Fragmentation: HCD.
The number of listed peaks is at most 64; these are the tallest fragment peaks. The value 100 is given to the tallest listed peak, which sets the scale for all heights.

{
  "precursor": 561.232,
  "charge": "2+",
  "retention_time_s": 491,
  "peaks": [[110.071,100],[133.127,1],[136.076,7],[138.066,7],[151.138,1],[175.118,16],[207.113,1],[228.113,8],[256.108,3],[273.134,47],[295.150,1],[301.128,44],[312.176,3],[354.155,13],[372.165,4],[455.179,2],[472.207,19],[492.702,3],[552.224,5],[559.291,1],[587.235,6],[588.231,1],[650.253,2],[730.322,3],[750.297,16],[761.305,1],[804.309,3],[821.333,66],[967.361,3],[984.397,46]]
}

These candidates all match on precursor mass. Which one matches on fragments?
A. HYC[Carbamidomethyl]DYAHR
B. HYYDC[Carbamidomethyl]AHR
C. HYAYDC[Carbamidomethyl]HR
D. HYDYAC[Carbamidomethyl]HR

Which one? C, HYAYDC[Carbamidomethyl]HR. How many b and y ions match? 6 for A, 6 for B, 11 for C and 8 for D.

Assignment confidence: 0.99
Fragment ions:
y1 175.118
y2 312.176
y3 472.207
y4 587.235
y5 750.297
y6 821.333
y7 984.397
y7²⁺ 492.702
b2 301.128
b3 372.165
b5 650.253
y2-NH3 295.150
y3-NH3 455.179
y6-NH3 804.309
b3-H2O 354.155
a2 273.134
precursor-H2O²⁺ 552.224
imm. H 110.071
imm. Y 136.076